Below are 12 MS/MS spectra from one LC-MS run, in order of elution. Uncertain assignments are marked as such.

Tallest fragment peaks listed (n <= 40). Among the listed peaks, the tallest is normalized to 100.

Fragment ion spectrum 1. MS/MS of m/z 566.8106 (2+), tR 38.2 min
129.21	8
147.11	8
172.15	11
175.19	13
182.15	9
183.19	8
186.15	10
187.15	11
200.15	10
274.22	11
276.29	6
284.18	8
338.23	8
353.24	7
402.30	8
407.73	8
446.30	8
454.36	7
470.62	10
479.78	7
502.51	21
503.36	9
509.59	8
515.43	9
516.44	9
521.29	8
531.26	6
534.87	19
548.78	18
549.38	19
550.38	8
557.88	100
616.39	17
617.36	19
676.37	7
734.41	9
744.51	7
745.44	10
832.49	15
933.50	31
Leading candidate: QATSQTLQVR as its M+1 isotope
Assignment confidence: 98%
Theoretical neutral mass: 1130.6044 Da
Backbone bonds with an ion: 8 of 9
Residues whose order the peaks leave open: T3-S4
Annotation: a2 172.15, y1 175.19, b2-H2O 182.15, b2 200.15, y2 274.22, b3-NH3 284.18, y3 402.30, y9^2 502.51, y4 515.43, y5 616.39, b6 617.36, y6 744.51

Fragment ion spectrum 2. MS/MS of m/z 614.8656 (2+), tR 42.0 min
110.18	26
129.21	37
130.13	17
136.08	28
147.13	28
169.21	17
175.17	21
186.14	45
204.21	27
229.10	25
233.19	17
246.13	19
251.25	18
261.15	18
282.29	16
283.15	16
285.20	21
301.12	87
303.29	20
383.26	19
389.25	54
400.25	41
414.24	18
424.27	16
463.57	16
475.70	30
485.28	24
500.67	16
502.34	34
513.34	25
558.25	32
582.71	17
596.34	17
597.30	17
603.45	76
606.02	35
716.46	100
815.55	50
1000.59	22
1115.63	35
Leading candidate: IDGQVITIK[Carbamidomethyl]GK
Assignment confidence: 75%
Annotation: y1 147.13, y2-H2O 186.14, y2 204.21, b2 229.10, y3 389.25, b4 414.24, y4-NH3 or a5 485.28, y4 502.34, b5 513.34, y10^2 558.25, y5 603.45, precursor-H2O^2 606.02, y6 716.46, y7 815.55, y9 1000.59, y10 1115.63

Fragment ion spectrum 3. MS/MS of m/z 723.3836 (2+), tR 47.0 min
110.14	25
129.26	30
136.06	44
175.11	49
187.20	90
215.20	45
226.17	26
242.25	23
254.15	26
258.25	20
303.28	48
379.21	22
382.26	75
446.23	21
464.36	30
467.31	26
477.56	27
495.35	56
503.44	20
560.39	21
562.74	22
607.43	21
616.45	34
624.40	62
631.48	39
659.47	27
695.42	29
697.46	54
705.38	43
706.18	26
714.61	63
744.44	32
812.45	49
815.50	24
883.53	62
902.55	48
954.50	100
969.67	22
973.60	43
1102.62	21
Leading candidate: TLEEASALAAAN[Deamidated]KR
Assignment confidence: 98%
Theoretical neutral mass: 1444.7522 Da
Backbone bonds with an ion: 9 of 13
Residues whose order the peaks leave open: T1-L2, S6-A7, A10-N12
Annotation: y1 175.11, a2 187.20, b2 215.20, y2 303.28, y5 560.39, y12-H2O^2 607.43, y12^2 616.45, y6 631.48, precursor-H2O^2 714.61, y7 744.44, y8 or b8 815.50, y9 902.55, y10 973.60, y11 1102.62

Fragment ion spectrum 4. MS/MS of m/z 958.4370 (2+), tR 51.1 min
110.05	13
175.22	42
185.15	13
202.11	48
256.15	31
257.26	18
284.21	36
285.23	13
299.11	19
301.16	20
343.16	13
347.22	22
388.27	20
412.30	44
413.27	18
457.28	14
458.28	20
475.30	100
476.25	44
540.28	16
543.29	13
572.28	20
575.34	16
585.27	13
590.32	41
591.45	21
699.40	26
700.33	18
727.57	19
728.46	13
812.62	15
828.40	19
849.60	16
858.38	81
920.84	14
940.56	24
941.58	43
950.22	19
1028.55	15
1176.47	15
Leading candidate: SNPWQQFAETHN[Deamidated]KGDR
Assignment confidence: 99%
Theoretical neutral mass: 1914.8609 Da
Backbone bonds with an ion: 9 of 15
Residues whose order the peaks leave open: S1-N2, W4-F7, A8-E9, G14-D15
Annotation: imm. H 110.05, y1 175.22, b2-NH3 185.15, b2 202.11, b3 299.11, y3 347.22, a4 or y4-H2O 457.28, y4-NH3 458.28, y4 475.30, y4 13C 476.25, y5-H2O 572.28, a5 585.27, y5 590.32, y5 13C 591.45, y6 727.57, y7 828.40, y14^2 858.38, y9 1028.55

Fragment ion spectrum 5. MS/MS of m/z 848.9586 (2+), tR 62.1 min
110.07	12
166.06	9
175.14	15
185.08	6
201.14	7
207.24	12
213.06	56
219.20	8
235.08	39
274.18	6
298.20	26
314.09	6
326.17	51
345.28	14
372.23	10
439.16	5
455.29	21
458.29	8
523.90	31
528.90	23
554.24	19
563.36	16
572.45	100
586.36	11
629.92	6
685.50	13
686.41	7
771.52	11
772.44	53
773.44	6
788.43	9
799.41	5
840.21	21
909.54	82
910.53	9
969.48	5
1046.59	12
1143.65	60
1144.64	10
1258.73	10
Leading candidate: [Delta:H(2)C(2)]-EGLIDPHHSVQIGIR
Assignment confidence: 90%
Theoretical neutral mass: 1695.9057 Da
Backbone bonds with an ion: 13 of 14
Residues whose order the peaks leave open: G13-I14
Annotation: imm. H 110.07, y1 175.14, a2 185.08, b2 213.06, a3 298.20, b3 326.17, y3 345.28, b4 439.16, y8^2 455.29, y4 458.29, y9^2 523.90, b5 554.24, y10-H2O^2 563.36, y10^2 572.45, y5 586.36, y11^2 629.92, y6 685.50, y14^2 771.52, y7 772.44, y7 13C 773.44, b7 788.43, precursor-H2O^2 840.21, y8 909.54, y8 13C 910.53, y9 1046.59, y10 1143.65, y10 13C 1144.64, y11 1258.73

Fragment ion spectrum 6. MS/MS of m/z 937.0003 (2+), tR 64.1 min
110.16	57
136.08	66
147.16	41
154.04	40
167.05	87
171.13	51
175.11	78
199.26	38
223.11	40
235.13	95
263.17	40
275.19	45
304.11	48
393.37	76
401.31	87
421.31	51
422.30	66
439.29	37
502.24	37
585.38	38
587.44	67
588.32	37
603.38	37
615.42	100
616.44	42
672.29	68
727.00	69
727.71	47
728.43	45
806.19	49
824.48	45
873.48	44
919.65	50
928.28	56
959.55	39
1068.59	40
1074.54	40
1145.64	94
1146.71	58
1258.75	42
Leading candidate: LIGHH[Carbamidomethyl]IADEQVSDILR
Assignment confidence: 85%
Theoretical neutral mass: 1871.9854 Da
Backbone bonds with an ion: 8 of 15
Residues whose order the peaks leave open: L1-H4, E9-V11, S12-D13
Annotation: imm. H 110.16, y1 175.11, a2 199.26, y3 401.31, b4 421.31, y5 603.38, b5 615.42, b5 13C 616.44, y12^2 727.00, b6 728.43, precursor-H2O^2 928.28, y8 959.55, y9 1074.54, y10 1145.64, y10 13C 1146.71, y11 1258.75

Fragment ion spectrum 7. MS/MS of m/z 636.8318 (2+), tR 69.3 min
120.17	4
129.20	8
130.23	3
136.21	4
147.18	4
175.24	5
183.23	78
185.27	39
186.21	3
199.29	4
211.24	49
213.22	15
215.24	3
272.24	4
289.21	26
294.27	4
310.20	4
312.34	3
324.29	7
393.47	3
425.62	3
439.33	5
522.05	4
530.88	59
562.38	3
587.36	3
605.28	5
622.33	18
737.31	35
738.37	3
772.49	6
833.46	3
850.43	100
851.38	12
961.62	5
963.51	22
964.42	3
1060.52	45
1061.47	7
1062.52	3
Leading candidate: VLPIIDW[Dioxidation]DNR
Assignment confidence: 90%
Theoretical neutral mass: 1271.6510 Da
Backbone bonds with an ion: 8 of 9
Residues whose order the peaks leave open: W7-D8
Annotation: y1 175.24, a2 185.27, b2 213.22, y2-NH3 272.24, y2 289.21, b3 310.20, y8^2 530.88, y9^2 587.36, y4-NH3 605.28, y4 622.33, y5 737.31, y5 13C 738.37, y6-NH3 833.46, y6 850.43, y6 13C 851.38, y7 963.51, y7 13C 964.42, y8 1060.52, y8 13C 1061.47

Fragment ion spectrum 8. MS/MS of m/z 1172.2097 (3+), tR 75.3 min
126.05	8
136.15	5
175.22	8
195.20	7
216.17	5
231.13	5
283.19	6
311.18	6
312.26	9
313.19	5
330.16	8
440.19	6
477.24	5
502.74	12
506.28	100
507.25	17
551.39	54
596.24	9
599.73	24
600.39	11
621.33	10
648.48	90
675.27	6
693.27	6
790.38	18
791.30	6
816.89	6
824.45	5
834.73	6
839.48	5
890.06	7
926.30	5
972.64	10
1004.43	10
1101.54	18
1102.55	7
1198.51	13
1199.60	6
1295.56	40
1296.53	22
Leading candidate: ETVQPFHSPEESVNSQFYLPPPPGNDDPAYR
Assignment confidence: 90%
Theoretical neutral mass: 3513.6113 Da
Backbone bonds with an ion: 13 of 30
Cleavage: one end was not made by the enzyme
Residues whose order the peaks leave open: E1-T2, Q4-H7, P9-S15, Q16-F17, Y18-L19, P23-D26, P28-Y30
Annotation: imm. Y 136.15, y1 175.22, b2 231.13, y5^2 311.18, b3-H2O 312.26, b3 330.16, b4-H2O 440.19, y9^2 502.74, y4 506.28, y4 13C 507.25, y10^2 551.39, y11^2 599.73, y5 621.33, y12^2 648.48, b15^2 834.73, b7 839.48, b16-H2O^2 890.06, b8 926.30, b17^2 972.64, y9 1004.43, y10 1101.54, y10 13C 1102.55, y11 1198.51, y11 13C 1199.60, y12 1295.56, y12 13C 1296.53

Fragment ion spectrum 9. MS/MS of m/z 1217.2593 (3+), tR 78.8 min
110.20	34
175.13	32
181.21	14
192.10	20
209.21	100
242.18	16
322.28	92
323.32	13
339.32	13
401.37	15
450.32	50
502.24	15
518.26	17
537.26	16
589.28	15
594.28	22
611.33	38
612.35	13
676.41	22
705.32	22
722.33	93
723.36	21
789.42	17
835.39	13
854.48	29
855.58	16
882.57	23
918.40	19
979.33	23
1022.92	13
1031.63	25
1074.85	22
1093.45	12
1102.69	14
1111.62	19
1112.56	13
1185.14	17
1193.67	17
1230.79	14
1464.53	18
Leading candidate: AHLQSGQPC[Carbamidomethyl]PLC[Carbamidomethyl]GSTTHPAIAAYQALELSANQTR as its M+1 isotope
Assignment confidence: 99%
Theoretical neutral mass: 3647.7573 Da
Backbone bonds with an ion: 17 of 33
Residues whose order the peaks leave open: P8-C9, P10-A21, A22-Q24, N31-T33
Annotation: imm. H 110.20, y1 175.13, a2 181.21, b2 209.21, b3 322.28, b4 450.32, y4 518.26, b5 537.26, y5 589.28, b6 594.28, y6 676.41, b7-NH3 or b20^3 705.32, b7 722.33, b7 13C 723.36, y7 789.42, y8 918.40, b9 979.33, y9 1031.63, b21^2 1093.45, y10 1102.69, y33^3 1193.67, y23^2 or y11 1230.79, y27^2 or y13 1464.53

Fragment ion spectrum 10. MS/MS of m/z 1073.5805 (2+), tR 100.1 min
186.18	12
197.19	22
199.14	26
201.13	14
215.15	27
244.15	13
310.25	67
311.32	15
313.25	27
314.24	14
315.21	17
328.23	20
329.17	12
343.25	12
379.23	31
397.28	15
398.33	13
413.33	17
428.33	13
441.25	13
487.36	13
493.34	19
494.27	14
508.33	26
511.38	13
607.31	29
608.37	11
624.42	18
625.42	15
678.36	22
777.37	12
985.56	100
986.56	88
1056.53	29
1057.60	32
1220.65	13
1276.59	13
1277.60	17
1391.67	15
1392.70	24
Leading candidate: ITLLSNLN[Deamidated]GYAPPIAVEFGR
Assignment confidence: 40%
Annotation: b2-H2O 197.19, b2 215.15, b3-H2O 310.25, b3 328.23, y3 379.23, a4 413.33, b4 441.25, y4 508.33, y5 607.31, y5 13C 608.37, b6-H2O 624.42, y6 678.36, y9 985.56, y10 1056.53, y12 1276.59, y13 1391.67

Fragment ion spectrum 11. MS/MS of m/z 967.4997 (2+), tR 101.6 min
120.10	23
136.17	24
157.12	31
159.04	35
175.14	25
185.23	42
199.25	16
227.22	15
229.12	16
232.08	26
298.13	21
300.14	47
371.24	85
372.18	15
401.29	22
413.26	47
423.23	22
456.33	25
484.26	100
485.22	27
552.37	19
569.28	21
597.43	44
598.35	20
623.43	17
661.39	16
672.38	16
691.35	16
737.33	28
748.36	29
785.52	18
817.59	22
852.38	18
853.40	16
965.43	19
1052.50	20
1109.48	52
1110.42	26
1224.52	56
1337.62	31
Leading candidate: AIIDAILN[Deamidated]GSLDNAETFR
Assignment confidence: 98%
Theoretical neutral mass: 1932.9793 Da
Backbone bonds with an ion: 15 of 17
Residues whose order the peaks leave open: A1-I2, T16-F17
Annotation: imm. F 120.10, a2 or y1-H2O 157.12, y1 175.14, b2 185.23, b3 298.13, b4 413.26, y3 423.23, a5 456.33, b5 484.26, b5 13C 485.22, y4 552.37, a6 569.28, b6 597.43, b6 13C 598.35, y5 623.43, y6 737.33, y7 852.38, y8 965.43, y9 1052.50, y10 1109.48, y10 13C 1110.42, y11 1224.52, y12 1337.62

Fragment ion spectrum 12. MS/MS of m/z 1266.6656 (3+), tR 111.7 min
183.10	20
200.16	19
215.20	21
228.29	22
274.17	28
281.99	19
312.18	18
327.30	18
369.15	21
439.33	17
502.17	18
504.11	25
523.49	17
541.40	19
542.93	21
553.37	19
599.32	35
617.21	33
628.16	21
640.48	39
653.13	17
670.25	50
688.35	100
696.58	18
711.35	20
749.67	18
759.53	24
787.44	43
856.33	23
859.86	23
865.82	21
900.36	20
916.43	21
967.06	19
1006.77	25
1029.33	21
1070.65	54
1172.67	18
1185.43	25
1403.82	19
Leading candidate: [Acetyl]-AC[Carbamidomethyl]LDDAVELAPGATTLVPTGLAIHIADPSLAAVM[Oxidation]LPR
Assignment confidence: 40%
Annotation: b2 274.17, b3-H2O 369.15, b4 502.17, b11^2 or b5-H2O 599.32, b5 617.21, b6-H2O 670.25, b6 688.35, b7 787.44, y27^3 900.36, b8 916.43, y10 1070.65

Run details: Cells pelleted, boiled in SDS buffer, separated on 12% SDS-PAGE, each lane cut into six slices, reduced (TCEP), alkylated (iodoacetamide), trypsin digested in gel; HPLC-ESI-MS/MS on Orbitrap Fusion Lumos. The sample: organism: Salmonella enterica serovar Typhimurium; material: cells; medium: M9CA medium with glucose. Protease for the digest: trypsin. MS used: Orbitrap Fusion Lumos. Fragments were measured at unit resolution, so match them within 0.5 m/z.